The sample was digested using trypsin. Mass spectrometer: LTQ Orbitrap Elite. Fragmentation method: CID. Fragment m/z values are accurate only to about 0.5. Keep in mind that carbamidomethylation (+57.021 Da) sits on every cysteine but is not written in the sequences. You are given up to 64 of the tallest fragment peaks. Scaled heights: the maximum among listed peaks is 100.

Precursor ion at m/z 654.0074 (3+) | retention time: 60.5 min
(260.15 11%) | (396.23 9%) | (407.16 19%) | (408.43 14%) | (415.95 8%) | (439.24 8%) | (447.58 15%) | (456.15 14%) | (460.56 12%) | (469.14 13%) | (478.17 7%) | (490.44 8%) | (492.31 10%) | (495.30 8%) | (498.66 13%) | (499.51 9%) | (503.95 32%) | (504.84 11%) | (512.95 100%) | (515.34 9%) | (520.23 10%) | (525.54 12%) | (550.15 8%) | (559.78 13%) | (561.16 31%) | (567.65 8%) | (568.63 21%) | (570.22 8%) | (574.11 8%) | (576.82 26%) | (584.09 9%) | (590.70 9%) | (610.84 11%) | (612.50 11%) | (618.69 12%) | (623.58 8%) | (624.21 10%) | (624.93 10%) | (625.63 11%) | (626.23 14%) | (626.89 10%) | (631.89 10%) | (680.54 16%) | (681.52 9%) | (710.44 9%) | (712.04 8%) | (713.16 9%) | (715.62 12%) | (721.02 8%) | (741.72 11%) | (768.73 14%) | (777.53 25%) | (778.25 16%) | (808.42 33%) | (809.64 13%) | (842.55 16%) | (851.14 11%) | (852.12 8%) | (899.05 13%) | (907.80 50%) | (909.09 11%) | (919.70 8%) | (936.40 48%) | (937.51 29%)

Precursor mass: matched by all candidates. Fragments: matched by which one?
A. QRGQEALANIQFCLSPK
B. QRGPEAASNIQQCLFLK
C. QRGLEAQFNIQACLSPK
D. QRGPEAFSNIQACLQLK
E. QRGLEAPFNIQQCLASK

Answer: B
How many b and y ions does each candidate match? 3 for A, 19 for B, 4 for C, 6 for D and 4 for E.

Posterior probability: 0.99
What each peak is: 260.15: y2, 407.16: y3, 439.24: b4, 456.15: b9²⁺, 503.95: b10-H2O²⁺, 512.95: b10²⁺, 520.23: y4, 525.54: y8²⁺, 550.15: b5-H2O, 576.82: b11²⁺, 680.54: y5, 681.52: y5 iso1, 710.44: b7, 712.04: b13-H2O²⁺, 721.02: b13²⁺, 777.53: b14²⁺, 808.42: y6, 851.14: b15²⁺, 907.80: b16²⁺, 936.40: y7, 937.51: y7 iso1